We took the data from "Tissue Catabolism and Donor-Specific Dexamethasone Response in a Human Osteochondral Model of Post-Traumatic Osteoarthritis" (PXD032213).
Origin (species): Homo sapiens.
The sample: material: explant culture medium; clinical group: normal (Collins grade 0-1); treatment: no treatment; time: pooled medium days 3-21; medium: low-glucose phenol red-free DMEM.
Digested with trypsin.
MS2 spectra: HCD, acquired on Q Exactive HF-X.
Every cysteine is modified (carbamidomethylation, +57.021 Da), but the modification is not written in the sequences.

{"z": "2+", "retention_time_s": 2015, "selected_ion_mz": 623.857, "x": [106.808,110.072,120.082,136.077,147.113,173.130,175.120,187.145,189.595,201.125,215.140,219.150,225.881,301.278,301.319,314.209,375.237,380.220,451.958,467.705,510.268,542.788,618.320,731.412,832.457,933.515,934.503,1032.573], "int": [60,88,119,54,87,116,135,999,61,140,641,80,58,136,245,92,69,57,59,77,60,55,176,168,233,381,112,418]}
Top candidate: TIVTTLQDSIR, 99%
Modified residues: none
Theoretical neutral mass: 1245.6929 Da
Explained intensity: 64%
Bonds covered: 7 of 10
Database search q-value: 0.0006
Protein: Thrombospondin-1 (THBS1, P07996)
Identified fragments: 187.145: a2 | 215.140: b2 | 1032.573: y9 | 832.457: y7 | 618.320: y5 | 731.412: y6 | 201.125: int VT | 175.120: y1 | 173.130: int VT-CO | 314.209: b3 | 375.237: y3